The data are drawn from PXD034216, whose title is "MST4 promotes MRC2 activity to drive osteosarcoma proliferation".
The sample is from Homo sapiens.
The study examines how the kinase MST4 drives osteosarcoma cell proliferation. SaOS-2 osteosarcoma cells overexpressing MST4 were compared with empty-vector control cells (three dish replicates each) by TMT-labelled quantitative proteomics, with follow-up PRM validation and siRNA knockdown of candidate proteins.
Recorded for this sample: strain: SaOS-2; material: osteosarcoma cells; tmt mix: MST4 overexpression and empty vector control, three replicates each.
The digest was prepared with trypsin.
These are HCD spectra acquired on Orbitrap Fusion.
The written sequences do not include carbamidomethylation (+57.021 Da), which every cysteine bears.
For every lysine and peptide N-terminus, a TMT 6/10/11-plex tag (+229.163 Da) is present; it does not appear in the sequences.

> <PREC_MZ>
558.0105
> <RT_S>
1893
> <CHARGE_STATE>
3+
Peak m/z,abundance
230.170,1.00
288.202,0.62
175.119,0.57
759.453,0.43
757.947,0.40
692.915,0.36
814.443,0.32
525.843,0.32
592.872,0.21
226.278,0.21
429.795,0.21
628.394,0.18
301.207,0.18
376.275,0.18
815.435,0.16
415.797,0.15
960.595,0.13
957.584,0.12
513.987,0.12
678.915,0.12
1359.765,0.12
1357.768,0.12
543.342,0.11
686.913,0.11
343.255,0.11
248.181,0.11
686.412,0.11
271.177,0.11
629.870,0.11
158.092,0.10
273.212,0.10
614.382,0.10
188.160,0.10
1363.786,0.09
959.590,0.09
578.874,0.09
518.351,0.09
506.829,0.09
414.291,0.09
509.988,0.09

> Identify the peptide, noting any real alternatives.
ALSKPGTAAELR
P(correct): 99%
Alternatives: -

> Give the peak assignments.
| m/z | ion |
|---|---|
| 175.12 | y1 |
| 288.20 | y2 |
| 814.44 | y8 |
| 629.87 | y10++ |
| 686.41 | y11++ |
| 301.21 | b1 |
| 414.29 | b2 |
| 429.80 | b4++ |
| 506.83 | b6++ |
| 592.87 | b8++ |
| 628.39 | b9++ |
| 692.92 | b10++ |
| 158.09 | y1-NH3 |
| 271.18 | y2-NH3 |
| 273.21 | a1 |
| 230.17 | cleaved tag |
| 686.91 | y11++ iso1 |

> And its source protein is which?
Dedicator of cytokinesis protein 9 (DOCK9, Q9BZ29), residues 19 to 30.

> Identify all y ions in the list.
y1, y2, y8, y10 and y11.

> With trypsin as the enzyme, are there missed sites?
No, none.